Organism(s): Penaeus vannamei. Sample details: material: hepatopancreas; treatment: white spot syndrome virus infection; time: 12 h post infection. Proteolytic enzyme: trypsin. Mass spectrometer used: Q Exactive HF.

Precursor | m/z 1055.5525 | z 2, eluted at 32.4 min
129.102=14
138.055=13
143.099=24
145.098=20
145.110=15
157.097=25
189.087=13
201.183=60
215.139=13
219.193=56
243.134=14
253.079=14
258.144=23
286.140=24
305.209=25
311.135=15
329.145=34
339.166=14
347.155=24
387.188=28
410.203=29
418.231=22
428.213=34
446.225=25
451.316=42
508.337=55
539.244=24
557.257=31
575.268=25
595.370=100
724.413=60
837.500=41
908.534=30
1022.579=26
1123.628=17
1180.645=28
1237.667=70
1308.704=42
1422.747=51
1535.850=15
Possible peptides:
- TSTGVEINAGGTNALESGK[iTRAQ8plex], 99%
Modifications: an iTRAQ 8-plex tag on K19
Elemental formula: C80[13C]7H148N25[15N]O34
Calculated monoisotopic mass: 2109.0856 Da
Error: +2.3 ppm
Explained intensity: 74%
Backbone bonds with an ion: 16 of 18
Stretches of unproven order: T1-S2, T3-G4
Peak annotations: 451.316 -> y1, 508.337 -> y2, 595.370 -> y3, 724.413 -> y4, 837.500 -> y5, 908.534 -> y6, 1022.579 -> y7, 1123.628 -> y8, 1180.645 -> y9, 1237.667 -> y10, 1308.704 -> y11, 1422.747 -> y12, 189.087 -> b2, 347.155 -> b4, 446.225 -> b5, 575.268 -> b6, 329.145 -> b4-H2O, 428.213 -> b5-H2O, 557.257 -> b6-H2O, 418.231 -> a5, 129.102 -> internal GV-CO, 157.097 -> internal GV, 215.139 -> internal EI-CO, 243.134 -> internal EI, 258.144 -> internal TGV, 286.140 -> internal GVE, 387.188 -> internal TGVE